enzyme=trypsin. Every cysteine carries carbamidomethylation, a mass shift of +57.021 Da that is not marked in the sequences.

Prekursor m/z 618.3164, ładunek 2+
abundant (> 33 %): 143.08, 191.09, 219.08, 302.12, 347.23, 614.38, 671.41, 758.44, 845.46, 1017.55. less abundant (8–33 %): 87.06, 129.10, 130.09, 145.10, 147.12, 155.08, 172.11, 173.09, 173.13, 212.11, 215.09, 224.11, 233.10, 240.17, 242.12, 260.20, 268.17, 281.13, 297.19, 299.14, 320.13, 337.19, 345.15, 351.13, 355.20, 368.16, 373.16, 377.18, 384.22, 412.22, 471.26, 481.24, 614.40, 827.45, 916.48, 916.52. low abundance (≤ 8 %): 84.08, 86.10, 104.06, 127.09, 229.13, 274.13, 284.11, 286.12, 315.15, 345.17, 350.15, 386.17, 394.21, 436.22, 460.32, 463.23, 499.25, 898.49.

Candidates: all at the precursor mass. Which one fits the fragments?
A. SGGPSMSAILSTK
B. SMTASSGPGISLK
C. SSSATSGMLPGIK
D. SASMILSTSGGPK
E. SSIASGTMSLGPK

Answer: B
How many b and y ions match? 3 for A, 12 for B, 2 for C, 1 for D and 1 for E.

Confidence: confident
Marked peaks:
mz,ion
191.09,a2
845.46,y9
347.23,y3
302.12,b3-H2O
219.08,b2
671.41,y7
1017.55,y11
614.38,y6
758.44,y8
916.52,y10
320.13,b3
355.20,internal PGIS
147.12,y1
299.14,internal SGPG
212.11,internal GPG
215.09,internal MT-H2O
260.20,y2
268.17,internal PGI
233.10,internal MT
827.45,y9-H2O
373.16,b4-H2O
460.32,y4
898.49,y10-H2O